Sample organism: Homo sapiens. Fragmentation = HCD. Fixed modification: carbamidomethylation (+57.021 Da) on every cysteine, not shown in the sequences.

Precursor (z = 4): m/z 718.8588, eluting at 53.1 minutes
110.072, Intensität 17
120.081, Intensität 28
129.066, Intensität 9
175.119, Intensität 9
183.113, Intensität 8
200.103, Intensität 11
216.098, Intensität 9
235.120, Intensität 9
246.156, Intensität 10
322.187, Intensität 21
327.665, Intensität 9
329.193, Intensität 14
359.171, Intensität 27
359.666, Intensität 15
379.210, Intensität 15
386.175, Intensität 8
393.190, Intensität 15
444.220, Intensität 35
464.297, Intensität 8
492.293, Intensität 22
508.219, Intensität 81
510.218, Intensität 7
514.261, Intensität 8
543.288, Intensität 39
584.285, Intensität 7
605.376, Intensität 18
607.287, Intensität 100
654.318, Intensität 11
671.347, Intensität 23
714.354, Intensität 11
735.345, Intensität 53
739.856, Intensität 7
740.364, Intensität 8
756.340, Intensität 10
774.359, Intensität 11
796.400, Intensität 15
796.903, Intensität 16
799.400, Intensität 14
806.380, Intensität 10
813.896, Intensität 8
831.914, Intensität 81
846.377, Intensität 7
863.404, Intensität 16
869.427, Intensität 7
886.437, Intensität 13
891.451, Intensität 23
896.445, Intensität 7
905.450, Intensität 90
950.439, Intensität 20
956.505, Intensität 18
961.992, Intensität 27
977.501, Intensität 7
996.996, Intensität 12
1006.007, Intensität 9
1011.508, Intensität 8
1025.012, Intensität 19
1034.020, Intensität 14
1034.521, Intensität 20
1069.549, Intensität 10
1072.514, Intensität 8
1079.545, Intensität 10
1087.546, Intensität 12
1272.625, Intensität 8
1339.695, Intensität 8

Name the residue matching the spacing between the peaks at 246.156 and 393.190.
Peak-to-peak difference 147.034; matches methionine (M) with oxidation, residue mass 147.035.

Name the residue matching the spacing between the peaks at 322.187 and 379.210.
The spacing of 57.023 matches glycine (G), whose residue mass is 57.021.

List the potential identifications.
#1 AIHGILTNSGDFLHDAFLSGAQVDM[Oxidation]AR: 99%

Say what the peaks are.
110.072 = H immonium, 120.081 = F immonium, 129.066 = internal GA, 175.119 = y1, 200.103 = internal AQ, 216.098 = internal TN, 246.156 = y2, 322.187 = b3, 329.193 = y3-CH4SO, 359.171 = y6-H2O^2, 359.666 = y6-NH3^2, 379.210 = b4, 393.190 = y3, 444.220 = y4-CH4SO, 464.297 = a5, 492.293 = b5, 508.219 = y4, 543.288 = y5-CH4SO, 605.376 = b6, 607.287 = y5, 671.347 = y6-CH4SO, 714.354 = prec-H2O^4, 735.345 = y6, 796.400 = b15^2, 796.903 = b15^2+i, 806.380 = y7, 831.914 = b16^2, 846.377 = y8-NH3, 863.404 = y8, 886.437 = y9-CH4SO, 896.445 = b17-H2O^2, 905.450 = b17^2, 950.439 = y9, 961.992 = b18^2, 996.996 = b19-NH3^2, 1025.012 = b20-H2O^2, 1034.020 = b20^2, 1034.521 = b20^2+i, 1079.545 = b11, 1339.695 = b13

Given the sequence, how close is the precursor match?
theoretical_mz=718.8566; error=+3.0 ppm.

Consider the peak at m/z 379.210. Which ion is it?
The ion b4 accounts for m/z 379.210: the first 4 residues (AIHG), charge 1+.